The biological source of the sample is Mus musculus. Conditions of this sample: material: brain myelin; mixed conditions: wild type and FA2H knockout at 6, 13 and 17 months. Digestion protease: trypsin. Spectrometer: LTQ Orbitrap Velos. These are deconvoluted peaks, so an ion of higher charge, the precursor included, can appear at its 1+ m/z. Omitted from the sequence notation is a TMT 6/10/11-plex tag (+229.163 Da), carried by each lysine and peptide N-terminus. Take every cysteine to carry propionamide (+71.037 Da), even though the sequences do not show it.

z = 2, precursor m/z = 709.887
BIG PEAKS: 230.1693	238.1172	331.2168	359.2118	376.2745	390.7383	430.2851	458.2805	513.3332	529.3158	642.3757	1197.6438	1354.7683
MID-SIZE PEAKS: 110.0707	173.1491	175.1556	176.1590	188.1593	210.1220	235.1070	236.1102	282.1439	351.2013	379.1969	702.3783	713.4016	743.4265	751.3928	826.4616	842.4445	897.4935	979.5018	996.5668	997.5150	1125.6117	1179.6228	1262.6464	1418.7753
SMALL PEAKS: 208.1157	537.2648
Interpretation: EVAM[+15.9949]TEHK
Chance of being right: 99%
Mods: oxidation on M4; Formula: C55[13C]8H105N13[15N]2O19S; Theoretical neutral mass: 1417.7641 Da; Intensity explained: 48%; Protein: Sodium/potassium-transporting ATPase subunit alpha-3 (Atp1a3, Q6PIC6); Protein's organism: Mus musculus; Measured neutral mass: 1417.759 Da; Order not shown by the fragments: none
Interpreted peaks: Imm-H at 110.0707, cleaved tag at 230.1693, a1 at 331.2168, b1 at 359.2118, y1 at 376.2745, a2 at 430.2851, b2 at 458.2805, y2 at 513.3332, b3 at 529.3158, y3 at 642.3757, b5-CH4SO at 713.4016, y4 at 743.4265, y5-CH4SO at 826.4616, b6-CH4SO at 842.4445, y6-CH4SO at 897.4935, b7-CH4SO at 979.5018, y7-CH4SO at 996.5668, prec at 1418.7753